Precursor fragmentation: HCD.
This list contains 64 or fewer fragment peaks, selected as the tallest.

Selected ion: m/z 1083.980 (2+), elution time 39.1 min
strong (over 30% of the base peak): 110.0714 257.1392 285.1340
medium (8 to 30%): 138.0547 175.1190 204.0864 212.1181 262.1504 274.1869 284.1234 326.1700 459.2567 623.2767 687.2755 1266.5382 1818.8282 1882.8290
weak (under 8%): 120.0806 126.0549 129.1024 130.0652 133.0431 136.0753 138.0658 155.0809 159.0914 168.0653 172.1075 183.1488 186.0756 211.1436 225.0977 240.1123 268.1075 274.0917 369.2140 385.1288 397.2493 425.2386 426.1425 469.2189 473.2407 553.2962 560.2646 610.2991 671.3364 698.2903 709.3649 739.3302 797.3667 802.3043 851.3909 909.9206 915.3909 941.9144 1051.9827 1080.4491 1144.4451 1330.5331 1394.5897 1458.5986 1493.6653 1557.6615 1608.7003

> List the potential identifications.
1) HFPLDVQWNDLDYM(ox)DSR - firm

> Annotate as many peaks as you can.
Imm-H 110.0714; Imm-F 120.0806; Imm-Y 136.0753; Imm-W 159.0914; y1 175.1190; internal PL-CO 183.1488; internal PL 211.1436; a2 257.1392; y2 262.1504; b2 285.1340; internal PLD 326.1700; internal PLDV 425.2386; internal FPLD 473.2407; internal PLDVQ 553.2962; b9-H2O++ 560.2646; b5 610.2991; y5-CH4SO 623.2767; y5 687.2755; b6 709.3649; y6 802.3043; y7-CH4SO 851.3909; y15-CH4SO++ 909.9206; y7 915.3909; y15++ 941.9144; precursor-CH4SO++ 1051.9827; y9 1144.4451; y10-CH4SO 1266.5382; y10 1330.5331; y11-CH4SO 1394.5897; y11 1458.5986; y12-CH4SO 1493.6653; y12 1557.6615; y13-CH4SO 1608.7003; y15-CH4SO 1818.8282; y15 1882.8290

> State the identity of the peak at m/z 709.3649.
At m/z 709.3649: b6, corresponding to the first 6 residues (HFPLDV), charge 1+.

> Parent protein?
Lysosomal alpha-glucosidase (GAA, P10253), residues 395 to 411.

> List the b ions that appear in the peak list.
b2, b5 and b6.

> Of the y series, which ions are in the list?
y1, y2, y5, y6, y7, y9, y10, y11, y12 and y15.